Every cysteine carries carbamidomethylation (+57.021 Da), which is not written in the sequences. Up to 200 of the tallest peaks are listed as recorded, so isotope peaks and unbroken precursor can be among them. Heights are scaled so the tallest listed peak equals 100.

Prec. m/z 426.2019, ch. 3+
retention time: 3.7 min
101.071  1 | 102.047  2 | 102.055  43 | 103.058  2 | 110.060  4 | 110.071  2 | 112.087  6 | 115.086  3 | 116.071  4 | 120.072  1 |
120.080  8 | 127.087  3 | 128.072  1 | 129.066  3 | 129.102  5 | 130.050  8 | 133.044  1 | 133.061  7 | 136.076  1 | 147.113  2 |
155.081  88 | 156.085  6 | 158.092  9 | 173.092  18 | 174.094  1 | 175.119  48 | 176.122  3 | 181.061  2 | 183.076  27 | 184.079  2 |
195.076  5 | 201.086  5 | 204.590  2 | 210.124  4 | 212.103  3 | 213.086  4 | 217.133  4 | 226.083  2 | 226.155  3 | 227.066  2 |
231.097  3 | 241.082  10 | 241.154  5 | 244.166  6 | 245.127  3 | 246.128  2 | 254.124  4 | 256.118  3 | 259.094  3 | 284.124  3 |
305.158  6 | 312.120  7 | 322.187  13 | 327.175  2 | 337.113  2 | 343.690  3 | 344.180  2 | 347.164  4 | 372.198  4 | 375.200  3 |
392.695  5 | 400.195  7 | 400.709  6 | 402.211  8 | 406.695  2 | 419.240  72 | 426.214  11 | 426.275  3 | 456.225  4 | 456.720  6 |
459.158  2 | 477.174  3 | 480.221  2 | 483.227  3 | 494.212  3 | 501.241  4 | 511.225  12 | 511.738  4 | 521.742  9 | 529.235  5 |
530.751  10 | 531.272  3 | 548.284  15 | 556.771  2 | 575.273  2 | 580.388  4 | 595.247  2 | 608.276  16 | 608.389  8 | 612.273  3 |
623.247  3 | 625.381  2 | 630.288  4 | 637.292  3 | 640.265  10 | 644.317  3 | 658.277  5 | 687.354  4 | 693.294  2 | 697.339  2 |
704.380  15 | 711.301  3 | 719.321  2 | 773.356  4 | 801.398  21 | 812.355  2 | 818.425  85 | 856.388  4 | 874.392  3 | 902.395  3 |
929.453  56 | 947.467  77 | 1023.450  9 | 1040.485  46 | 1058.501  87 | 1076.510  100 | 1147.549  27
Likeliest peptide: EAEENREPFR
Estimated probability: 0.99
Molecular formula: C53H81N17O20; Share of listed intensity explained: 65%; Backbone bonds with an ion: 9 of 9; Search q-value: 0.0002; Precursor neutral mass: 1275.584 Da; Order taken from the database: none
Fragment matches: 175.119 y1 | 322.187 y2 | 419.240 y3 | 210.124 y3++ | 548.284 y4 | 704.380 y5 | 818.425 y6 | 947.467 y7 | 1076.510 y8 | 1147.549 y9 | 201.086 b2 | 158.092 y1-NH3 | 305.158 y2-NH3 | 402.211 y3-NH3 | 687.354 y5-NH3 | 343.690 y5-H2O++ | 344.180 y5-NH3++ | 801.398 y6-NH3 | 400.709 y6-H2O++ | 929.453 y7-H2O | 1058.501 y8-H2O | 183.076 b2-H2O | 312.120 b3-H2O | 711.301 b6-H2O | 102.055 a1 | 173.092 a2 | 217.133 int. PF-CO | 231.097 int. EE-CO | 241.082 int. EE-H2O | 245.127 int. PF | 259.094 int. EE | 400.195 int. ENR | 529.235 int. EENR | 112.087 R-NH3 immonium | 120.080 F immonium | 103.058 a1 13C | 174.094 a2 13C | 176.122 y1 13C | 184.079 b2-H2O 13C

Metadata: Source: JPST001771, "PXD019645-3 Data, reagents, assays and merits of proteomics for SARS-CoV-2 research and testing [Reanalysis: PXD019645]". Proteins were proteolysed with trypsin. Acquisition instrument: Orbitrap Fusion Lumos.